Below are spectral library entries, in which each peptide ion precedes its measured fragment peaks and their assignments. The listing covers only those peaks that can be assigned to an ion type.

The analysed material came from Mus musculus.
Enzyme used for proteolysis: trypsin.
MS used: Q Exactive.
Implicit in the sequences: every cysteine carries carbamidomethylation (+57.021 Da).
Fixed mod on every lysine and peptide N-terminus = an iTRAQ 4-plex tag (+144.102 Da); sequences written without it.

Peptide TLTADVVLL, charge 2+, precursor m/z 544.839
132.102	6	y1
145.109	9	intact tag
245.186	14	y2
246.156	11	b1
359.240	7	b2
442.278	3	b3-H2O
460.291	4	b3
513.316	4	b4-H2O
531.327	8	b4
646.354	100	b5
717.426	3	a6
745.422	46	b6
844.493	8	b7
Match probability: 99%

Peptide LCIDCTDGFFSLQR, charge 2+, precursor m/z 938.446
112.087	4	R-NH3 immonium
120.081	21	F immonium
133.043	6	C(cam) immonium
145.108	50	intact tag
158.092	8	y1-NH3
175.119	43	y1
205.097	4	int. GF
230.198	19	a1
242.149	6	int. LQ
246.127	10	int. CI-CO
258.193	29	b1
274.121	8	int. CI
276.064	4	int. DC
286.151	16	y2-NH3
303.177	8	y2
352.164	3	int. GFF
389.148	8	int. CID
390.228	18	a2
399.235	4	y3-NH3
416.260	10	y3
418.224	36	b2
439.197	5	int. GFFS
486.268	4	y4-NH3
503.296	6	y4
531.308	11	b3
633.334	3	y5-NH3
646.335	33	b4
650.361	10	y5
778.370	4	a5
797.428	4	y6
806.360	4	b5
836.439	5	y7-H2O
854.451	100	y7
969.478	10	y8
1022.439	7	b7
1070.526	6	y9
1079.462	10	b8
1213.532	4	y10-NH3
1230.555	29	y10
1345.582	15	y11
1458.669	6	y12
1618.698	9	y13
Match probability: 99%